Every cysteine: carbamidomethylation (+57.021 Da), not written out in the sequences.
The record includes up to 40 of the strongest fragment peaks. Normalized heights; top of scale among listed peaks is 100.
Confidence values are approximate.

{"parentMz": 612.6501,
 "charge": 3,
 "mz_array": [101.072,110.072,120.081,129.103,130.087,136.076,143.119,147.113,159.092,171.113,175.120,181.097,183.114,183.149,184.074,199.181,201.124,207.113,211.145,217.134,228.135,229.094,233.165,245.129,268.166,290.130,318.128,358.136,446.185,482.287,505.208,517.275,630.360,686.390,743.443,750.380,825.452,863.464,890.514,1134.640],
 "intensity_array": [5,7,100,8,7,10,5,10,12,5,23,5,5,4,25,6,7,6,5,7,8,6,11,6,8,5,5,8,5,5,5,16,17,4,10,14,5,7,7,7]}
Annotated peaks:
* 101.072 = imm(Q)
* 120.081 = imm(F)
* 129.103 = y1-H2O
* 130.087 = y1-NH3
* 143.119 = internal-LG-CO
* 147.113 = y1
* 159.092 = imm(W)
* 171.113 = internal-LG
* 183.149 = internal-PL-CO
* 211.145 = internal-PL
* 228.135 = internal-IN
* 229.094 = internal-NN
* 268.166 = internal-PLG
* 290.130 = a2
* 318.128 = b2
* 358.136 = internal-NNE
* 446.185 = b3
* 505.208 = internal-NNEF
* 750.380 = y6
* 863.464 = y7
Peptide matches:
1. WMQPLGLFINNEFVK | 90%
Explained intensity: 55%; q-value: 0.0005; Observed mass: 1834.928 Da

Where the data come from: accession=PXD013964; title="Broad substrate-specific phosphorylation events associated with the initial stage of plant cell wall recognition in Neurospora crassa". Sample from Neurospora crassa. The sample: strain: FGSC 2489; genotype: wild type; medium: Vogel's salts, pre-grown on 2% sucrose; treatment: D-xylose; dose: 2 mM; time: 2 minute. Digestion: trypsin. The spectra were recorded on Q Exactive.